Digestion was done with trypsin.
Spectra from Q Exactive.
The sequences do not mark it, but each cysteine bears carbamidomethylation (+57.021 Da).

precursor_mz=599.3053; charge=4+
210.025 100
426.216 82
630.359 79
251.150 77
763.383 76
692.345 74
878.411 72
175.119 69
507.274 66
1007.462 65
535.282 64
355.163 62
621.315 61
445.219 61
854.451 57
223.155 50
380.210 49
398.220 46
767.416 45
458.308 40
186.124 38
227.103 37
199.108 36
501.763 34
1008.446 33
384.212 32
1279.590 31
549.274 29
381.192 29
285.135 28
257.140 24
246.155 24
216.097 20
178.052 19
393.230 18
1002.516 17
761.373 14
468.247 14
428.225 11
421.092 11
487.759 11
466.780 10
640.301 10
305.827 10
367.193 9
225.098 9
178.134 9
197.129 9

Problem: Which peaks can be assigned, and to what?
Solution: 175.119 = y1 | 246.155 = y2 | 393.230 = y3 | 507.274 = y4 | 621.315 = y5 | 692.345 = y6 | 763.383 = y7 | 878.411 = y8 | 1007.462 = y9 | 1279.590 = y12 | 640.301 = y12^2 | 251.150 = b2 | 398.220 = b3 | 535.282 = b4 | 761.373 = b6 | 381.192 = b6^2 | 445.219 = b7^2 | 1002.516 = b8 | 501.763 = b8^2 | 380.210 = b3-18 | 223.155 = a2 | 186.124 = internal-GK | 199.108 = internal-PE-28 | 227.103 = internal-PE | 257.140 = internal-FH-28 | 285.135 = internal-FH | 355.163 = internal-PEQ | 468.247 = internal-PEQL

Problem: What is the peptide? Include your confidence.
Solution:
* HLFHPEQLISGKEDAANNFAR [secure, 99%]

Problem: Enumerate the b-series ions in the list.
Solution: b2, b3, b4, b6, b7 and b8.

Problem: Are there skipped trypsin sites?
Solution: Yes; the enzyme missed 1, after K12.

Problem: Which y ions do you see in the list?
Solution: y1, y2, y3, y4, y5, y6, y7, y8, y9 and y12.

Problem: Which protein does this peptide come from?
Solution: Tubulin alpha chain (P10873), residues 85 to 105.